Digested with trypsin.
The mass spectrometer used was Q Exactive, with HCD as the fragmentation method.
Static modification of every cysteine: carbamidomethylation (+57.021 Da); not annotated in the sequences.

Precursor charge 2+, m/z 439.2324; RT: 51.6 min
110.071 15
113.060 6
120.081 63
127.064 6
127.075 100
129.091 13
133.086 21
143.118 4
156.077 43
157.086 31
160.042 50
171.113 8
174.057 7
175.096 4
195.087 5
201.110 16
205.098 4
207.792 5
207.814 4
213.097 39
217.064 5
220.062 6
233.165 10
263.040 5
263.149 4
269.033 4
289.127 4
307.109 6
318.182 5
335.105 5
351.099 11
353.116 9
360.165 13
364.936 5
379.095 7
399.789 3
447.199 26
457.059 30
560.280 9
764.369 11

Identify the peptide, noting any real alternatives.
IGFLSFGH [99%]

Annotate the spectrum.
* 120.081 = F immonium
* 156.077 = y1+
* 213.097 = y2+
* 447.199 = y4+
* 110.071 = H immonium
* 360.165 = y3+
* 764.369 = y7+
* 560.280 = y5+
* 171.113 = b2+
* 195.087 = y2-H2O+
* 318.182 = b3+
* 143.118 = a2+

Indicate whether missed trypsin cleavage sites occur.
None were missed.

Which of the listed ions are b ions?
b2 and b3.

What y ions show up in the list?
y1, y2, y3, y4, y5 and y7.

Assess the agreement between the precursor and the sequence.
m/z (calc) = 439.2320; error = +1.0 ppm.